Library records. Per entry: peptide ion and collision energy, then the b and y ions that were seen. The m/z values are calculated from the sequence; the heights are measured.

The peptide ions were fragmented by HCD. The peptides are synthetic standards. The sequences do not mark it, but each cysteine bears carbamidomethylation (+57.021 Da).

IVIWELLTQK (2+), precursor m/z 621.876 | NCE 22
147.113: 17 = y1
213.160: 100 = b2
326.244: 32 = b3
376.219: 29 = y3
489.303: 14 = y4
515.800: 71 = y8²⁺
602.387: 24 = y5
731.430: 35 = y6
867.534: 16 = b7
917.509: 85 = y7
1030.593: 87 = y8

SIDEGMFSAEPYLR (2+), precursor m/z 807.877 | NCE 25
175.119: 20 = y1
201.123: 27 = b2
288.203: 7 = y2
316.150: 23 = b3
445.193: 10 = b4
502.214: 8 = b5
548.319: 75 = y4
633.255: 11 = b6
677.362: 32 = y5
748.399: 40 = y6
835.431: 92 = y7
982.499: 100 = y8
1067.435: 6 = b10
1113.540: 24 = y9
1170.561: 45 = y10
1299.604: 10 = y11
1414.631: 35 = y12

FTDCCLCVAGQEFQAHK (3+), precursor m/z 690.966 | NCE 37
147.113: 27 = y1
249.123: 32 = b2
284.172: 97 = y2
355.209: 66 = y3
364.150: 16 = b3
472.733: 8 = y8²⁺
483.267: 29 = y4
508.251: 9 = y9²⁺
524.181: 18 = b4
630.336: 63 = y5
684.212: 42 = b5
759.378: 54 = y6
797.296: 31 = b6
944.458: 93 = y8
957.326: 12 = b7
1015.496: 100 = y9
1114.564: 31 = y10
1274.595: 25 = y11
1387.679: 7 = y12

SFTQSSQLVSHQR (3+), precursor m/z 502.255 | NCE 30
175.119: 14 = y1
220.622: 18 = y3²⁺
235.108: 36 = b2
264.138: 9 = y4²⁺
303.178: 19 = y2
313.672: 5 = y5²⁺
336.155: 4 = b3
370.214: 3 = y6²⁺
434.243: 4 = y7²⁺
440.236: 40 = y3
477.759: 11 = y8²⁺
521.275: 62 = y9²⁺
527.268: 100 = y4
585.305: 27 = y10²⁺
626.337: 57 = y5
635.829: 95 = y11²⁺
739.421: 35 = y6
867.480: 9 = y7
954.512: 19 = y8
1041.544: 44 = y9

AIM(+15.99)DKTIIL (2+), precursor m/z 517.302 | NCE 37
132.102: 86 = y1
185.128: 67 = b2
245.186: 44 = y2
332.164: 37 = b3
447.191: 25 = b4
575.286: 45 = b5
676.333: 100 = b6
789.417: 46 = b7
849.475: 15 = y7